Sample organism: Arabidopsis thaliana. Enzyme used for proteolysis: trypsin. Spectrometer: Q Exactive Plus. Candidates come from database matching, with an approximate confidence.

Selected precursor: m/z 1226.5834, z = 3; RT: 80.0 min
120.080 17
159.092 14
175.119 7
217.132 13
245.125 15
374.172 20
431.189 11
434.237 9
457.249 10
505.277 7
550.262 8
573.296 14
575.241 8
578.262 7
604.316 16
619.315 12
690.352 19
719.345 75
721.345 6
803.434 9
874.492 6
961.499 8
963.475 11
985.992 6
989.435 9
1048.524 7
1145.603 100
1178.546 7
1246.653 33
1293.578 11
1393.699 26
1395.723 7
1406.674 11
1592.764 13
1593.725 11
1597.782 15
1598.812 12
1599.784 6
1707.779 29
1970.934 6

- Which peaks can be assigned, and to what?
  - imm(F), 120.08
- imm(W), 159.09
- y1, 175.12
- int. PFE, 374.17
- int. PFEG, 431.19
- y4, 434.24
- b4, 457.25
- y5, 505.28
- y12^2, 573.30
- int. PFSQD, 575.24
- int. PFEGF, 578.26
- b5, 604.32
- y6, 619.32
- y7, 690.35
- b6, 719.35
- y8, 803.43
- y9, 874.49
- y10, 961.50
- b8, 963.48
- y19^2, 985.99
- y11, 1048.52
- y12, 1145.60
- b10, 1178.55
- y13, 1246.65
- b11, 1293.58
- y14, 1393.70
- b12, 1406.67
- b13, 1592.76
- y16, 1597.78
- b14, 1707.78
- y19, 1970.93

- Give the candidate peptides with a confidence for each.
  RSNVFDPFSQDLWDPFEGFFTPSSALANASTAR [99%]